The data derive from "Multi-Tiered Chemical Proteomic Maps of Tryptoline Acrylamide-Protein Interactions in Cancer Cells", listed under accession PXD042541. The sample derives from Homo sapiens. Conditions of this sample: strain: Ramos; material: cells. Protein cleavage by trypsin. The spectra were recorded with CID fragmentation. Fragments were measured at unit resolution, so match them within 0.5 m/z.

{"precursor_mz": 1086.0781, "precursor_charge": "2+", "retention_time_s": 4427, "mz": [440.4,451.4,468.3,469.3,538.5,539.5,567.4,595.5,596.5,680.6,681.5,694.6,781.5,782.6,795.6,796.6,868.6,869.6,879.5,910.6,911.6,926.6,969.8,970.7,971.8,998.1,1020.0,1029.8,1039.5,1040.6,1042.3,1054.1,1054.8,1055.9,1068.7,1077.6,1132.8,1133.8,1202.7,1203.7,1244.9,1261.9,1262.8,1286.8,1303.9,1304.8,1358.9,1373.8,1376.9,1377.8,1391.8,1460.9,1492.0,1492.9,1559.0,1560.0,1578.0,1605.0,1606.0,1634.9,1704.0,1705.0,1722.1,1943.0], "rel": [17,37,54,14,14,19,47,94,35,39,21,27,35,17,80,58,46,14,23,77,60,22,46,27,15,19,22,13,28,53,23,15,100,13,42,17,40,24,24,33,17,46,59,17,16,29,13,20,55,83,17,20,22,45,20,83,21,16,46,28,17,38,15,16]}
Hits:
1. [TMTpro]-YVLDDEYTSSVGSK[TMTpro]	very high, 99%
Modified residues: a TMTpro tag on the N-terminus and a TMTpro tag on K14 | Monoisotopic mass: 2170.1291 Da | Mass error: +5.8 ppm | Share of listed intensity explained: 49% | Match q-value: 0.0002 | Protein's organism: Homo sapiens | Neutral mass: 2170.142 Da | Order not shown by the fragments: none
Assigned peaks:
ion	m/z
a1	440.4
y1	451.4
b1	468.3
b1 isotope	469.3
y2	538.5
a2	539.5
b2	567.4
y3	595.5
y3 isotope	596.5
b3	680.6
b3 isotope	681.5
y4	694.6
y5	781.5
y5 isotope	782.6
b4	795.6
y6	868.6
y6 isotope	869.6
b5	910.6
y7	969.8
y7 isotope	970.7
b6	1039.5
y8	1132.8
y8 isotope	1133.8
b7	1202.7
y9	1261.9
b8	1303.9
y10	1376.9
y11	1492.0
b11-H2O	1559.0
y12	1605.0
y13	1704.0